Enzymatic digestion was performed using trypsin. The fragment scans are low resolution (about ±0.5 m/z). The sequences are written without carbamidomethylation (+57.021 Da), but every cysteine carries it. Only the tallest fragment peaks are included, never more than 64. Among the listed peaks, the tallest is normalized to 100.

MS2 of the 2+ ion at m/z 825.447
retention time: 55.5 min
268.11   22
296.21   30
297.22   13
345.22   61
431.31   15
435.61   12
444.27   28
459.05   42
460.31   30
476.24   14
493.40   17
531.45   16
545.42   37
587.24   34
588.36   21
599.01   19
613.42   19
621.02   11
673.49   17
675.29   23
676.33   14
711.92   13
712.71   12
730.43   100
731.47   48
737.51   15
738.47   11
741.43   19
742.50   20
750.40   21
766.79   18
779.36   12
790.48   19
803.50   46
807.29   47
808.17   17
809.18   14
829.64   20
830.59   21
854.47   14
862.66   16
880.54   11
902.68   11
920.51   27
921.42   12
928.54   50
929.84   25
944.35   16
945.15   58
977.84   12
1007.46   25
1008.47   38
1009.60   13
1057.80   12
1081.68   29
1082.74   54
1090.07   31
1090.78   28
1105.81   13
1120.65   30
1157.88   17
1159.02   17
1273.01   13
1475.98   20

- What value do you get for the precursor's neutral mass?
  With 1.00728 as the proton mass, (m/z − 1.00728) × 2 = 1648.879 Da.

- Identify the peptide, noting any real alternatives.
  * TYLDTQVVGQTGVIR (high, 99%)

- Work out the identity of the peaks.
  730.43 [y7], 928.54 [y9], 731.47 [y7 M+1], 803.50 [b7-18], 545.42 [y5], 444.27 [y4], 920.51 [b8], 829.64 [y8], 673.49 [y6], 921.42 [b8 M+1]

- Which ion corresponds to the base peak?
  The ion observed at m/z 730.43 is y7. It represents the last 7 residues (GQTGVIR), charge 1+.

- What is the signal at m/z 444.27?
  Peak at m/z 444.27, assigned y4: the last 4 residues (GVIR), charge 1+.

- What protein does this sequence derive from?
  Transcription elongation factor SPT5 (SUPT5H, O00267), residues 991 to 1005.

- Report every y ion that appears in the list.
  y4, y5, y6, y7, y8 and y9.